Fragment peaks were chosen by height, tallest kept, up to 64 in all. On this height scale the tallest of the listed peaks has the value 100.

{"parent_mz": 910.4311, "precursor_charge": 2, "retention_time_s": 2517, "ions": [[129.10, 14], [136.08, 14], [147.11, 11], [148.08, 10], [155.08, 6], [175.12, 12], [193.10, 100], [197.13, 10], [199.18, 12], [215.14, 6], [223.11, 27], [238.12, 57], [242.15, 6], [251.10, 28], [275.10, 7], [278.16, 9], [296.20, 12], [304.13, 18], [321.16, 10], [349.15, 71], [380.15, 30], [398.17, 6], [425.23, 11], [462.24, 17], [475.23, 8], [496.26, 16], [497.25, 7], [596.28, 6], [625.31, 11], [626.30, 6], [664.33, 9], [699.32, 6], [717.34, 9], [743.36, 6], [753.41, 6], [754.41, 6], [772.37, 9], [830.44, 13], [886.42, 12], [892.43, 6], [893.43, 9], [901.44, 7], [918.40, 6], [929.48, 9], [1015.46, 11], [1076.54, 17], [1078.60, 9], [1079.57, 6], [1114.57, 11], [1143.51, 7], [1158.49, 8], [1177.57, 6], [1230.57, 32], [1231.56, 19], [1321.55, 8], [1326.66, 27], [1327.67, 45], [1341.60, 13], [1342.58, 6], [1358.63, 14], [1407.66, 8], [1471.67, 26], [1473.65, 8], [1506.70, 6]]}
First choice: [Carbamidomethyl]-YQLQSQENFEAFMK
Conf.: favoured
Runners-up: n/a
Observed mass: 1818.848 Da
Ion assignments: {"129.10": "y(1)-H2O", "136.08": "imm(Y)", "147.11": "y(1)", "193.10": "a(1)", "242.15": "QL internal", "278.16": "y(2)", "321.16": "a(2)", "349.15": "b(2)", "425.23": "y(3)", "462.24": "b(3)", "496.26": "y(4)", "625.31": "y(5)", "772.37": "y(6)", "886.42": "y(7)", "1015.46": "y(8)", "1143.51": "y(9)", "1230.57": "y(10)", "1341.60": "y(11)-NH3", "1358.63": "y(11)", "1471.67": "y(12)"}

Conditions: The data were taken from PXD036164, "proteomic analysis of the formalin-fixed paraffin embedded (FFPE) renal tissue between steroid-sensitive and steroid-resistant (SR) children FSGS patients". The sample comes from Homo sapiens. Recorded for this sample: material: kidney biopsy, formalin-fixed paraffin-embedded; clinical group: focal segmental glomerulosclerosis (children). Digestion of the proteins employed trypsin. The instrument in this experiment was Q Exactive HF; ions were fragmented by HCD.